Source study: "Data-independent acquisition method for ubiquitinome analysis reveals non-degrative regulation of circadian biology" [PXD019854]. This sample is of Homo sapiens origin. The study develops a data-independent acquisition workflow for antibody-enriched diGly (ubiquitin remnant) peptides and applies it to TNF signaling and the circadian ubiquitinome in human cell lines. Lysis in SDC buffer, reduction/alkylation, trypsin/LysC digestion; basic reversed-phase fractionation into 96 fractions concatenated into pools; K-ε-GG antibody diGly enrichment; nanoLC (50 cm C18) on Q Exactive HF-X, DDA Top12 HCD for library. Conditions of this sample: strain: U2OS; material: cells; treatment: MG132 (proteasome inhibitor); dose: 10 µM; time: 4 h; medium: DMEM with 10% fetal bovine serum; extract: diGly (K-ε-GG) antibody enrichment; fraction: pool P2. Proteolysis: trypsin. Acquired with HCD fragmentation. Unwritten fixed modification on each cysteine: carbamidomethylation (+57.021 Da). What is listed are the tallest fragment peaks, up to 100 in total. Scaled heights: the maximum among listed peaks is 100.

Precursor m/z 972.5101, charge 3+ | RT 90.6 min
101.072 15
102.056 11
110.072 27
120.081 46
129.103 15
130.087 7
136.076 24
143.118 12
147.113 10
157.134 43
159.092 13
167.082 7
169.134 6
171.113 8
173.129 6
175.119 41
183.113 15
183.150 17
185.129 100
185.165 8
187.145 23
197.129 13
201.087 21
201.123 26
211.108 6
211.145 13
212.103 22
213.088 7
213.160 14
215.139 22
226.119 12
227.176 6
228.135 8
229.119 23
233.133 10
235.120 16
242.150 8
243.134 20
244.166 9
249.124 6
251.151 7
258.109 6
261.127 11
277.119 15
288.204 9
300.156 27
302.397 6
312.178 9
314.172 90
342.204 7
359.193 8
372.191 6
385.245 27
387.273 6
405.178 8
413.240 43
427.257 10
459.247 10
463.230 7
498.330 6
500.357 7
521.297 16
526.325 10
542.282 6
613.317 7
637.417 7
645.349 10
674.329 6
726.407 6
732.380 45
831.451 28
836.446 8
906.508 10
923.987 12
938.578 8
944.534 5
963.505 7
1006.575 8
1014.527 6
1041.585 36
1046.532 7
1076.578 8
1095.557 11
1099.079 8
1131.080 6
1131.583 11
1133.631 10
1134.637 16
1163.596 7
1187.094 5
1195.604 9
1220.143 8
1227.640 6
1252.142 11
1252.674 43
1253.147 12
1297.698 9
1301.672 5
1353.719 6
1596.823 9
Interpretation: LAEVLEAVM(+15.99)PHLDQTPNPLVSSVFHR
ID confidence: very high
Chemical formula: C130H207N35O39S
Theoretical neutral mass: 2914.5011 Da
Backbone bonds with an ion: 18 of 25
Protein: Ubiquitin conjugation factor E4 A (UBE4A, Q14139)
Residues: 680-705
Protein's organism: Homo sapiens
Observed mass: 2914.508 Da
Peak labels:
185.129: b2
314.172: b3
120.081: imm. F
732.380: y6
413.240: b4
1252.674: y11
157.134: a2
175.119: y1
1041.585: y9
831.451: y7
110.072: imm. H
300.156: internal AEV
385.245: a4
201.123: internal EV-CO
229.119: internal EV
212.103: internal PN
215.139: internal LE-CO
201.087: internal AE
243.134: internal LE
183.150: internal PL-CO
521.297: y9++
235.120: internal PH
101.072: imm. Q
213.160: internal VL
211.145: internal PL
923.987: y16++
143.118: internal AV-CO
1095.557: y19++
102.056: imm. E
1131.583: y20++ M+1
1252.142: y22++
459.247: y3
645.349: y5
526.325: b5
1596.823: y14
312.178: y2
1195.604: y21++
1220.143: b23-H2O++
185.165: internal VL-CO
1099.079: y20-CH4SO++
171.113: internal AV
1163.596: y21-CH4SO++
463.230: internal PHLD
963.505: y17-H2O++
342.204: internal EVL
251.151: internal HL
1131.080: y20++
1353.719: y12
726.407: b7
498.330: a5
211.108: internal EV-H2O
944.534: y8
1301.672: y23++
1187.094: y21-NH3++